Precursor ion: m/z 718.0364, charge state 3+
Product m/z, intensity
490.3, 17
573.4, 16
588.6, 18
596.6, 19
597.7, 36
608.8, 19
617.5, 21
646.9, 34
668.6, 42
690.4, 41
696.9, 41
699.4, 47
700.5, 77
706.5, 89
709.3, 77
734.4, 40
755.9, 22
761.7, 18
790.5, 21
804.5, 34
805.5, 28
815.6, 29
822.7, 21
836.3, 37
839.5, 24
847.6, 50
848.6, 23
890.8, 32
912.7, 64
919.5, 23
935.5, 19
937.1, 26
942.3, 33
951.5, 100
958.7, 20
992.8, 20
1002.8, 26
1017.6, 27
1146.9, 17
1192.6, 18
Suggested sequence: ER(+6.02)VEAVNMAEGIIHDTETK(+4.03)
Match confidence: 99%
Other contenders: none
Elemental formula: C83[13C]6H144[2H]4N26O33S | Explained intensity: 30% | Backbone bonds with an ion: 9 of 18 | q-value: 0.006
Matched peaks:
573.4,b5-H2O+
690.4,b6+
734.4,y6+
804.5,b7+
836.3,b15++
847.6,y7+
848.6,y7+ 13C
935.5,b8+
951.5,b17++
1017.6,y9+
1192.6,b11+

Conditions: The specimen is from Homo sapiens. Proteolytic enzyme: trypsin. Analysis was carried out on LTQ Orbitrap Elite. Low-resolution MS/MS; allow 0.5 m/z on fragment masses.